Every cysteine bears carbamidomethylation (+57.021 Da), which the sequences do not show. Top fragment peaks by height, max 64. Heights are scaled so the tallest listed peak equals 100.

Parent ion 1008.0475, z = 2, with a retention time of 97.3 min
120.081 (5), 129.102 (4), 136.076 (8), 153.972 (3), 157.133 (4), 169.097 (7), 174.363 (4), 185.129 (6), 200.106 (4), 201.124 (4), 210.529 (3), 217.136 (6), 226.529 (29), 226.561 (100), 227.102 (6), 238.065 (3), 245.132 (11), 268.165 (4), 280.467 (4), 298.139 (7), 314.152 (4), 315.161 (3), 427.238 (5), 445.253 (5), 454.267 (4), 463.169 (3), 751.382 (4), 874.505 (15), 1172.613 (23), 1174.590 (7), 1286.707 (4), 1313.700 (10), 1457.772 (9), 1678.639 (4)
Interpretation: MLISIGSPENVPAFIEAVK, probability 0.90
PTMs: none | Chemical formula: C92H151N21O27S | Bond coverage: 5 of 18 | Observed mass: 2014.080 Da
Fragment ions: 874.505 y8+, 1313.700 y12+, 1457.772 y14+ +GS, 245.132 b2+ +ML, 445.253 b4+ +IS, 129.102 y1-H2O+, 427.238 b4-H2O+, 217.136 a2+, 268.165 internal VPA, 120.081 Imm-F

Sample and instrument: The sample originates from Fomitopsis pinicola. Proteolysis was carried out with trypsin. Measurements were performed with Orbitrap Exploris 480 as the instrument.